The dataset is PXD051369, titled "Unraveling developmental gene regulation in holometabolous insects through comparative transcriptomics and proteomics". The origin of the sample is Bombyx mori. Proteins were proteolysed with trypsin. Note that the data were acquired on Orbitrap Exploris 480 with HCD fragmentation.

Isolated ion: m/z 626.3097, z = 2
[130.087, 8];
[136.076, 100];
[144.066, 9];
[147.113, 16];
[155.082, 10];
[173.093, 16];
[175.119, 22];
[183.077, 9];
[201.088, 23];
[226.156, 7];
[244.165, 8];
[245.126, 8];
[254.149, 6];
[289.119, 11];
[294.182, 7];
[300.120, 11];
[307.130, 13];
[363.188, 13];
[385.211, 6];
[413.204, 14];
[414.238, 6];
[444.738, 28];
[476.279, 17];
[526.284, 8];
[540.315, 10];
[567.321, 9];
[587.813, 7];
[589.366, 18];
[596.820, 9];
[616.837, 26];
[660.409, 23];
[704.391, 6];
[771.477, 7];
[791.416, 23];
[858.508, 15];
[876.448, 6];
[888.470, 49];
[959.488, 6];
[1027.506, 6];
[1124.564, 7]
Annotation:
147.11	y1 +K
363.19	y3 +SE
704.39	y6 +DII
791.42	y7 +S
888.47	y8 +P
444.74	y8^2+
201.09	b2 +EA
130.09	y1-NH3
183.08	b2-H2O
173.09	a2
300.12	int(PSD)
413.20	int(PSDI)
136.08	Y immonium
Call: EAYPSDIISEK, very high, 99%
Share of listed intensity explained: 52%
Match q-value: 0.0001
Precursor neutral mass: 1250.605 Da
Residues the ladder does not order: E1-A2, D6-I8, S9-E10